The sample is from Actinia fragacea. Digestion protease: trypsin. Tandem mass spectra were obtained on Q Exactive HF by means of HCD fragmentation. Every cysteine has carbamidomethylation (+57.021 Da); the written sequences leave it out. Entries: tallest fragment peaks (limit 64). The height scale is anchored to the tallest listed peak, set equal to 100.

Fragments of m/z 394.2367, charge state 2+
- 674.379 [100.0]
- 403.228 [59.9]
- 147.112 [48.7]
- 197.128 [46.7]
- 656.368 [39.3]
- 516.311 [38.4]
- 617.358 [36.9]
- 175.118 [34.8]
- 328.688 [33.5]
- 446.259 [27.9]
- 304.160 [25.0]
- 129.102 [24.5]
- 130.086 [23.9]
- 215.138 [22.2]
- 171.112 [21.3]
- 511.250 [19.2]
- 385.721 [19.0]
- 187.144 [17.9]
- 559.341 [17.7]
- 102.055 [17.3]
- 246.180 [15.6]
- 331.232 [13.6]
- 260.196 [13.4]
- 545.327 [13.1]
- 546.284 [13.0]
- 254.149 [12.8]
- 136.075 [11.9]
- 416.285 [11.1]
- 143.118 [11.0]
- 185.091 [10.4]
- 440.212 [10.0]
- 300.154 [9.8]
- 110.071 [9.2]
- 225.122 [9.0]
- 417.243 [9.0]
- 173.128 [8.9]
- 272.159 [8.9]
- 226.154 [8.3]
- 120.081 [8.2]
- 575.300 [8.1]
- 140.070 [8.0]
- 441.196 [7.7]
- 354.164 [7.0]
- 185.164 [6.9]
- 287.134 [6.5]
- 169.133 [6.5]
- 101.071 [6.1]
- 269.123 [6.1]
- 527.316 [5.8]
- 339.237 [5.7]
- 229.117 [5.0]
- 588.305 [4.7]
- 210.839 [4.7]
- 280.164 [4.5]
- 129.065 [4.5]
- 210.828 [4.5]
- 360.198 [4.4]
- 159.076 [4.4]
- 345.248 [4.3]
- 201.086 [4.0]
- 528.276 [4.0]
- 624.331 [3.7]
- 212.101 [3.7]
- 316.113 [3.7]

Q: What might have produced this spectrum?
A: LGTLVER
Est. probability: 0.98
Could also be: none in contention

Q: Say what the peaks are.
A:
y6 674.379
y3 403.228
int(TL-H2O) 197.128
y6-H2O 656.368
y4 516.311
y5 617.358
y1 175.118
y6-H2O++ 328.688
y2 304.160
int(TL) 215.138
b2 171.112
precursor-NH3++ 385.721
int(TL-CO) 187.144
E immonium 102.055
b3-H2O 254.149
a2 143.118
b3 272.159
y2-NH3 287.134
int(VE) 229.117
int(GT) 159.076